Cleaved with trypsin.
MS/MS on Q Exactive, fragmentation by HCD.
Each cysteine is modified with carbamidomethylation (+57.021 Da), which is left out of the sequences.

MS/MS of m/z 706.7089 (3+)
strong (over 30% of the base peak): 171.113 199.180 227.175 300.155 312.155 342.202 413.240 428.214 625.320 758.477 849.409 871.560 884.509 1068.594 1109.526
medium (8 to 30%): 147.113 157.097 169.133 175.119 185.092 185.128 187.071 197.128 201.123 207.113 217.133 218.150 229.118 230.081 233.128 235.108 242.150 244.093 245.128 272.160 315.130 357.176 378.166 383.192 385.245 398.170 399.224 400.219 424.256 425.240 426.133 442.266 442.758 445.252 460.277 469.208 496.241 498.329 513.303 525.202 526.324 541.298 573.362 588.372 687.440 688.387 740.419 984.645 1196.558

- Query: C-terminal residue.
  Lysine (K)

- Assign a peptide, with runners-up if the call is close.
    LLDAIVDYM[+15.9949]PSPVDIEAIK, near certain

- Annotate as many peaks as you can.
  {"147.113": "y1", "199.180": "a2", "227.175": "b2", "300.155": "internal-LDA", "312.155": "internal-PVD", "342.202": "b3", "378.166": "internal-VDY", "385.245": "a4", "399.224": "internal-DAIV", "413.240": "b4", "425.240": "internal-PVDI", "426.133": "internal-DYM[+15.9949]", "442.266": "y4-H2O", "442.758": "y8^2", "460.277": "y4", "496.241": "internal-PSPVD", "498.329": "a5", "525.202": "internal-VDYM[+15.9949]", "526.324": "b5", "573.362": "y5", "625.320": "internal-PVDIEA", "688.387": "y6", "740.419": "b7", "884.509": "y8", "1068.594": "y10"}

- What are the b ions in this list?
  b2, b3, b4, b5 and b7.

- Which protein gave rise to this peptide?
  Elongation factor G (fusA, A3DIZ9, Acetivibrio thermocellus), residues 270 to 288.

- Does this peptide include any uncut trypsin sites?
  There are none.

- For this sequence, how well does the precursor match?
  The deviation from the calculated m/z of 706.7061 is +3.9 ppm.